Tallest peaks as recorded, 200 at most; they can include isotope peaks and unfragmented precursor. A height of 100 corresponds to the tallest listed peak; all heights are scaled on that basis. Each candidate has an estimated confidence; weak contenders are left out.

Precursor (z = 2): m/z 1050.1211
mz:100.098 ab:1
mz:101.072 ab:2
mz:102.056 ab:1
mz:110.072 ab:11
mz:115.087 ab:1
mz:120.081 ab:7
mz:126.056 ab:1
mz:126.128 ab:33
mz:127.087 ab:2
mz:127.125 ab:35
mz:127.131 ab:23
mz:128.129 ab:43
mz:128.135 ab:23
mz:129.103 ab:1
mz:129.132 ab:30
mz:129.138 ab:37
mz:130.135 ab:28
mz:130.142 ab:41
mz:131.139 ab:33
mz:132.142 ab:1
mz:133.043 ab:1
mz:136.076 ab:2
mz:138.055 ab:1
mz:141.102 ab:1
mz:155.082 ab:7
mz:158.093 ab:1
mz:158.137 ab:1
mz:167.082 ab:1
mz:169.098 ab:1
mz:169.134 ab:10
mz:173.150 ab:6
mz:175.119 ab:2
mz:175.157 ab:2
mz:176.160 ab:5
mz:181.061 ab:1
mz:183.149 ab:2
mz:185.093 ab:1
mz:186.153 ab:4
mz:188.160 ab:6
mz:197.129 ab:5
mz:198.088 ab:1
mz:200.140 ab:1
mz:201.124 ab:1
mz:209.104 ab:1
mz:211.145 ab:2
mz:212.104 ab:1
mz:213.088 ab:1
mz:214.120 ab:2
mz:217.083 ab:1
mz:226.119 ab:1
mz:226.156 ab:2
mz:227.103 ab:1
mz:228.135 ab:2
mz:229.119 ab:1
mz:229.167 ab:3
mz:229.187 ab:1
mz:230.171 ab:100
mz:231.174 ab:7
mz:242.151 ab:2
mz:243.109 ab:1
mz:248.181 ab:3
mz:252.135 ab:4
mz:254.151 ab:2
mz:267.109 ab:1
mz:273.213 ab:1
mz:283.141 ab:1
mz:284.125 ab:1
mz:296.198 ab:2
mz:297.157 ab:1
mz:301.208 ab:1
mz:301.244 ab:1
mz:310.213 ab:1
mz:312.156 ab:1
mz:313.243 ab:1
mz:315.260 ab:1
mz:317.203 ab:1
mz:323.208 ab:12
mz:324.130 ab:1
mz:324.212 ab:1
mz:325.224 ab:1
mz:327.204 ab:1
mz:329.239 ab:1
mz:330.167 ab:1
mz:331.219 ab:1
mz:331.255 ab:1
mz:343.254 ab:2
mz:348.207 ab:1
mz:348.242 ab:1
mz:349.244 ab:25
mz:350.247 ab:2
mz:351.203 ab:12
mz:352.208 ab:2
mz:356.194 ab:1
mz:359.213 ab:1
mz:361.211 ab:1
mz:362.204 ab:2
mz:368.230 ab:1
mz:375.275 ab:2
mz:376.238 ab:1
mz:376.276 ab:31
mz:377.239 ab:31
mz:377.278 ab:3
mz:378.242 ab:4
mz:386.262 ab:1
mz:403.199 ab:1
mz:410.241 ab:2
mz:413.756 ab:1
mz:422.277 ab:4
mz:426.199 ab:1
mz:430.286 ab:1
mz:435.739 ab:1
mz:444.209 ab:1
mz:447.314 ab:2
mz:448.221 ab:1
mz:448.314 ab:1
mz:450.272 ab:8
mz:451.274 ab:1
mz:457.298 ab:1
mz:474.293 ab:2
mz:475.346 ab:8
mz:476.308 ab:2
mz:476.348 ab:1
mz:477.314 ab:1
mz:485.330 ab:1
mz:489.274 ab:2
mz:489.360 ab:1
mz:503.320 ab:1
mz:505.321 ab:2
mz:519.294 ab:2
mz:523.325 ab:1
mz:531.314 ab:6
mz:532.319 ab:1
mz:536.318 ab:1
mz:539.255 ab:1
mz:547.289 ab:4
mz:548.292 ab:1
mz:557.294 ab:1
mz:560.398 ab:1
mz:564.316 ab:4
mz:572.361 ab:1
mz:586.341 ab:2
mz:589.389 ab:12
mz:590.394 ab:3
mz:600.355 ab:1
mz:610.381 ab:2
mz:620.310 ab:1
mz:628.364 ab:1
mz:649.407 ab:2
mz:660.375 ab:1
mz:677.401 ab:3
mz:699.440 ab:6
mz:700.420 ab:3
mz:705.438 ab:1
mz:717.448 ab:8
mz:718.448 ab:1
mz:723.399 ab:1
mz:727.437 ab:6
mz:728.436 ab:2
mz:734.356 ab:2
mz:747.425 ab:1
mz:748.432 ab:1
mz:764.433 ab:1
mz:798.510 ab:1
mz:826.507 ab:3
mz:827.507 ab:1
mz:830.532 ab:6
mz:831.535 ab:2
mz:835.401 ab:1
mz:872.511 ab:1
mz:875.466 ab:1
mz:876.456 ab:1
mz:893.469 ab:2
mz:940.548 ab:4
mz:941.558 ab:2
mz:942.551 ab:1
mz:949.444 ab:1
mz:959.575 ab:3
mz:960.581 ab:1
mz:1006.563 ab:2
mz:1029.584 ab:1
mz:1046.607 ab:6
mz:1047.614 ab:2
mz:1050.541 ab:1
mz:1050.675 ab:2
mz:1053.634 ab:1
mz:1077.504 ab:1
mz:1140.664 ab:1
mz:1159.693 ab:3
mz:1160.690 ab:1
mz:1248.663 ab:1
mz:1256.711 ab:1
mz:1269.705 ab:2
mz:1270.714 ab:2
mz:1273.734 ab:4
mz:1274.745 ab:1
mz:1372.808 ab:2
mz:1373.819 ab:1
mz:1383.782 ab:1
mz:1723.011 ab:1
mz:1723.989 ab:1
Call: [+229.1629]-FPGPVVNLSEIQNVK[+229.1629]
Certainty: high, 99%
Calculated monoisotopic mass: 2098.2192 Da
Mass error: +4.0 ppm
Share of listed intensity explained: 77%
Cleavages seen: 14 of 14
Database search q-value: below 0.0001
Ions assigned: [(101.072, "Q immonium"), (102.056, "E immonium"), (120.081, "F immonium"), (126.128, "reporter"), (127.125, "reporter"), (127.131, "reporter"), (128.129, "reporter"), (128.135, "reporter"), (129.132, "reporter"), (129.138, "reporter"), (130.135, "reporter"), (130.142, "reporter"), (131.139, "reporter"), (132.142, "reporter isotope"), (230.171, "intact tag"), (231.174, "intact tag isotope"), (252.135, "int(PGP)"), (254.151, "int(GPV)"), (296.198, "int(PVV)"), (312.156, "int(LSE-H2O)"), (327.204, "int(VNL)"), (330.167, "int(LSE)"), (349.244, "a1"), (350.247, "a1 isotope"), (351.203, "int(PGPV)"), (352.208, "int(PGPV) isotope"), (356.194, "int(IQN)"), (376.276, "y1"), (377.239, "b1"), (377.278, "y1 isotope"), (378.242, "b1 isotope"), (410.241, "int(PVVN)"), (444.209, "int(NLSE)"), (450.272, "int(PGPVV)"), (451.274, "int(PGPVV) isotope"), (474.293, "b2"), (475.346, "y2"), (476.348, "y2 isotope"), (503.320, "a3"), (523.325, "int(PVVNL)"), (531.314, "b3"), (532.319, "b3 isotope"), (564.316, "int(PGPVVN)"), (572.361, "y3-NH3"), (589.389, "y3"), (590.394, "y3 isotope"), (628.364, "b4"), (699.440, "y4-H2O"), (700.420, "y4-NH3"), (717.448, "y4"), (718.448, "y4 isotope"), (727.437, "b5"), (728.436, "b5 isotope"), (798.510, "a6"), (826.507, "b6"), (827.507, "b6 isotope"), (830.532, "y5"), (831.535, "y5 isotope"), (940.548, "b7"), (941.558, "b7 isotope"), (959.575, "y6"), (960.581, "y6 isotope"), (1029.584, "y7-NH3"), (1046.607, "y7"), (1047.614, "y7 isotope"), (1053.634, "b8"), (1140.664, "b9"), (1159.693, "y8"), (1160.690, "y8 isotope"), (1256.711, "y9-NH3"), (1269.705, "b10"), (1270.714, "b10 isotope"), (1273.734, "y9"), (1274.745, "y9 isotope"), (1372.808, "y10"), (1373.819, "y10 isotope"), (1723.011, "y14")]

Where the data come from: Sampled organism(s): Mus musculus. Sample details: material: skeletal muscle. Digestion was done with trypsin. Spectra were acquired on Q Exactive HF.